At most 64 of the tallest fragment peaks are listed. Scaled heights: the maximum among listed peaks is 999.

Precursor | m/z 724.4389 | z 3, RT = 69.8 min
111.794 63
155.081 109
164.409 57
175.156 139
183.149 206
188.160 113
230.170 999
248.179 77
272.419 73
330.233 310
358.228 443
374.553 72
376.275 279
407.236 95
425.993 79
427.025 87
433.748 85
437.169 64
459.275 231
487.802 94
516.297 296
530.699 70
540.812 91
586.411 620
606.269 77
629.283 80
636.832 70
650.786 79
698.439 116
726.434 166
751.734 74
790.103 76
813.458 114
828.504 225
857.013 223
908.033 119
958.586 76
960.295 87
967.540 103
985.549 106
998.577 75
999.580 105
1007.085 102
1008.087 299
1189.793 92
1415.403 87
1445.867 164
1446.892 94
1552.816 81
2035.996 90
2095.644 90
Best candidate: [+229.1629]-QTGPISATLVMTRPIK[+229.1629]
How sure: confident
Alternative assignments: nothing close
Mods: a TMT 6/10/11-plex tag on the N-terminus and a TMT 6/10/11-plex tag on K16 | Mass error: +1.6 ppm | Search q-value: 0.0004 | From protein: Fibulin-5 (FBLN5, A0A5F9C2W9) | Residues: 401-416 | Neutral mass: 2170.295 Da | Stretches of unproven order: P4-I5, A7-T8, L9-V10, M11-R13, P14-I15
Peak identities: 376.275 -> y1+, 586.411 -> y3+, 487.802 -> y6++, 1445.867 -> y11+, 828.504 -> y13++, 857.013 -> y14++, 358.228 -> b1+, 459.275 -> b2+, 516.297 -> b3+, 726.434 -> b5+, 813.458 -> b6+, 985.549 -> b8+, 967.540 -> b8-H2O+, 330.233 -> a1+, 698.439 -> a5+, 155.081 -> internal GP, 230.170 -> intact tag

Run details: Species sampled: Oryctolagus cuniculus. Experimental condition: strain: New Zealand White; material: left ventricular myocardium; tmt channels: daunorubicin-treated and saline control, 3 animals each. Protease used: trypsin. Mass spectrometer: Q Exactive. Fragmentation method: HCD.